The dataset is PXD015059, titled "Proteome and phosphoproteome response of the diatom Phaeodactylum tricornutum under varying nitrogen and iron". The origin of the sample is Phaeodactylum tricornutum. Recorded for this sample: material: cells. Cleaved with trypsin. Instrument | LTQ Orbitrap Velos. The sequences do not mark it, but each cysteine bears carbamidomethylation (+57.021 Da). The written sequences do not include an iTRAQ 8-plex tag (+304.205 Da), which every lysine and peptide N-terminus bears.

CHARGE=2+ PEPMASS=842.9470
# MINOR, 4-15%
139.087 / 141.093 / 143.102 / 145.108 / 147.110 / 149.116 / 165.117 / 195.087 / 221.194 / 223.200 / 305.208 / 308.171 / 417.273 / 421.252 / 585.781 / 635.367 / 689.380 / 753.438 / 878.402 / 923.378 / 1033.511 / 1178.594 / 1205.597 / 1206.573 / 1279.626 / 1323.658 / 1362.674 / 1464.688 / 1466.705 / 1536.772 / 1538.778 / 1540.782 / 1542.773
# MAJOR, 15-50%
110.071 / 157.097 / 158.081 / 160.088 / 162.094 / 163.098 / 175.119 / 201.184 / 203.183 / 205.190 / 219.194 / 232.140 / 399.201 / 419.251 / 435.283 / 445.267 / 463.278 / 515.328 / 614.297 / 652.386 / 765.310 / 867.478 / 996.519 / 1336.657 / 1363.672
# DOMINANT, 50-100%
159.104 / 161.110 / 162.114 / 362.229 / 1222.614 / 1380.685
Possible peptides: {"GTPEEGGTHGIIGR": "99%"}
Mods: only the fixed ones; Formula: C64[13C]7H117N22[15N]O24; Calculated mass: 1683.8847 Da; Intensity explained: 39%; Bond coverage: 10 of 13; Source protein: phosphoglycerate dehydrogenase (PHATRDRAFT_27166, B7FY73); Location: 259-272; Organism: Phaeodactylum tricornutum; Neutral mass: 1683.879 Da
Matched peaks: Imm-H at 110.071, y1 at 175.119, y2 at 232.140, int HGI at 308.171, b1 at 362.229, int HGII at 421.252, a2 at 435.283, b2-H2O at 445.267, b2 at 463.278, y5 at 515.328, b9 2+ at 585.781, b10 2+ at 614.297, y6-NH3 at 635.367, y6 at 652.386, b4 at 689.380, y7 at 753.438, y9 at 867.478, y10 at 996.519, b8 at 1033.511, y12-NH3 at 1205.597, y12 at 1222.614, y13 at 1323.658